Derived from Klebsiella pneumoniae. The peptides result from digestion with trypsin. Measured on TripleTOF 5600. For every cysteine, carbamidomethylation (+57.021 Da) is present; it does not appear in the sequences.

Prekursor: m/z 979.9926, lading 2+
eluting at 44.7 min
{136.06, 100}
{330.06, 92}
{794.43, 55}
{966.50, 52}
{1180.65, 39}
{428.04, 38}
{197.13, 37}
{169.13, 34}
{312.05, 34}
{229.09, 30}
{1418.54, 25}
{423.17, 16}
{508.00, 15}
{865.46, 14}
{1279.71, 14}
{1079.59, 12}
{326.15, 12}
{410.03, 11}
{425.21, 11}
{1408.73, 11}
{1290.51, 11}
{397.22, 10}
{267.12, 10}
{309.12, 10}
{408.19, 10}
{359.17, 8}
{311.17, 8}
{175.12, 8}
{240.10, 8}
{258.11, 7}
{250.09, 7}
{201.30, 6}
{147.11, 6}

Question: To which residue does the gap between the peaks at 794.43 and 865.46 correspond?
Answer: The step is 71.03; alanine (A) has residue mass 71.04 and matches it.

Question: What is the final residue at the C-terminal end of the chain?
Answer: The residue is arginine (R).

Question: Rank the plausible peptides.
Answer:
1. M[Oxidation]FQQEVTITAPNGLHTR 0.99

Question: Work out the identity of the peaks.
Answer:
mz,ion
175.12,y1
267.12,a2
359.17,b3-CH4SO
423.17,b3
794.43,y7
865.46,y8
966.50,y9
1079.59,y10
1180.65,y11
1279.71,y12

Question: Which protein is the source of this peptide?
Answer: Phosphocarrier protein HPr (ptsH, P16481), residues 1 to 17.

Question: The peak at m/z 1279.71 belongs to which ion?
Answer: What appears at m/z 1279.71 is y12, namely the last 12 residues (VTITAPNGLHTR), charge 1+.

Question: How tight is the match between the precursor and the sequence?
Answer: The computed m/z is 979.9913; the error is therefore +1.4 ppm.